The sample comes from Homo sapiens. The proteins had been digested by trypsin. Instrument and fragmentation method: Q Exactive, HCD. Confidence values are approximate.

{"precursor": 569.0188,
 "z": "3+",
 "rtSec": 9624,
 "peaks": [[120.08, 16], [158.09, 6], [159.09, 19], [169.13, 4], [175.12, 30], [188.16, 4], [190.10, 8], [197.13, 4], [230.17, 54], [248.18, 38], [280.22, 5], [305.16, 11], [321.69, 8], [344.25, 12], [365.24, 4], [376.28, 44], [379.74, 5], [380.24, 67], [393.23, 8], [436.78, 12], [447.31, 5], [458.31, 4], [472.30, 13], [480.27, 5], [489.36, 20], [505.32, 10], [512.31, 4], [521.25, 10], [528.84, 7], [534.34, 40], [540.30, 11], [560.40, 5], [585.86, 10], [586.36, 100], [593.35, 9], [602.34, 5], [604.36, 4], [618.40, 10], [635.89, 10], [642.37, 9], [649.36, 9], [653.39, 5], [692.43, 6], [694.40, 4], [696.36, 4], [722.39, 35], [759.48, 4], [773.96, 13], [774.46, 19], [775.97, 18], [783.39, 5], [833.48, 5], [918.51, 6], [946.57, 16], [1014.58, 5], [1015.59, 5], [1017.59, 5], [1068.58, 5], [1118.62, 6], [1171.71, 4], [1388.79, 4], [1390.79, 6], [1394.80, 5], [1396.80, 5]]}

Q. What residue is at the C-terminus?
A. Arginine [R].

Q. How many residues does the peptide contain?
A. Peptide length = 11 residues.

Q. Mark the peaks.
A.
| m/z | ion |
|---|---|
| 175.12 | y1 +R |
| 534.34 | y4 +VLF |
| 649.36 | y5 +D |
| 833.48 | y7 +AL |
| 946.57 | y8 +L |
| 1118.62 | y10 +GD |
| 759.48 | b3 +(tmt)-K(tmt)GD |
| 380.24 | b3²⁺ |
| 436.78 | b4²⁺ +L |
| 472.30 | b5²⁺ +A |
| 528.84 | b6²⁺ +L |
| 1171.71 | b7 +D |
| 586.36 | b7²⁺ |
| 635.89 | b8²⁺ +V |
| 692.43 | b9²⁺ +L |
| 158.09 | y1-NH3 |
| 305.16 | y2-NH3 |
| 120.08 | imm. F |
| 230.17 | tag ion |

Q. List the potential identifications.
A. (tmt)-K(tmt)GDLALDVLFR
Certainty: almost certain

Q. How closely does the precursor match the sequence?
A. theoretical_mz=569.0186; error=+0.3 ppm.

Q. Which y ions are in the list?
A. y1, y4, y5, y7, y8 and y10.

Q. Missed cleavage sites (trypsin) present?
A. The peptide has 1, after K1.